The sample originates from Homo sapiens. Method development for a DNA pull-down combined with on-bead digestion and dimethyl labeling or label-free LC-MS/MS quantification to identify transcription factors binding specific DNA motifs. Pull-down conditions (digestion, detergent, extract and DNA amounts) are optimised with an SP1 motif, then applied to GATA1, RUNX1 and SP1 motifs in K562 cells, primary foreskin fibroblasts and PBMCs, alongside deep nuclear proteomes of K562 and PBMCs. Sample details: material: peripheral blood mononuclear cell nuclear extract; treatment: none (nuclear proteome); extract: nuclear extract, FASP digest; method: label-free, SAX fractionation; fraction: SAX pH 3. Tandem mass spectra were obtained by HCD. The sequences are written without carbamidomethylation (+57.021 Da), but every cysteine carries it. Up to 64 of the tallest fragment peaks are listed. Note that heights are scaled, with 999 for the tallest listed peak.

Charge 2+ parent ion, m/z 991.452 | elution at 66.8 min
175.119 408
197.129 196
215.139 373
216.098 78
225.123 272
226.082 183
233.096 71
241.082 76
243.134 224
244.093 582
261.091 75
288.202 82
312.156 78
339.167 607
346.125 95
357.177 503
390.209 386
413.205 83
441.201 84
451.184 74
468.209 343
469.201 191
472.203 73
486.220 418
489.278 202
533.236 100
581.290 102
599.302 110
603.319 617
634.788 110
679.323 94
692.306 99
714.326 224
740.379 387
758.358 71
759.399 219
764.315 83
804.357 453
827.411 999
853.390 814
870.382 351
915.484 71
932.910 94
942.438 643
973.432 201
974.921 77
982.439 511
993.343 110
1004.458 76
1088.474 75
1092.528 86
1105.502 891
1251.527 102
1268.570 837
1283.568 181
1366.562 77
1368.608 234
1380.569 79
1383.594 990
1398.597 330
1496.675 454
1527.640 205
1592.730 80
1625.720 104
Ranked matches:
* ELNELDYYDSHNVNTR (confident)
Calculated monoisotopic mass: 1980.8813 Da; Backbone bonds with an ion: 13 of 15; From protein: Alpha-actinin-4 (ACTN4, O43707); Position in protein: 479-494; Organism: Homo sapiens
Interpreted peaks: 827.411 -> y7+ | 1383.594 -> y11+ | 1105.502 -> y9+ | 1268.570 -> y10+ | 942.438 -> y8+ | 603.319 -> y5+ | 339.167 -> b3-H2O+ | 244.093 -> internal NE | 982.439 -> precursor-H2O++ | 357.177 -> b3+ | 1496.675 -> y12+ | 804.357 -> y13-H2O++ | 486.220 -> b4+ | 175.119 -> y1+ | 740.379 -> y6+ | 390.209 -> y3+ | 215.139 -> a2+ | 870.382 -> y14++ | 468.209 -> b4-H2O+ | 225.123 -> b2-H2O+ | 714.326 -> b6+ | 243.134 -> b2+ | 489.278 -> y4+ | 226.082 -> internal NE-H2O | 634.788 -> y10++ | 599.302 -> b5+ | 1625.720 -> y13+ | 581.290 -> b5-H2O+ | 1251.527 -> y10-NH3+ | 692.306 -> y11++ | 216.098 -> internal NT | 1366.562 -> y11-NH3+ | 1088.474 -> y9-NH3+ | 472.203 -> internal NELD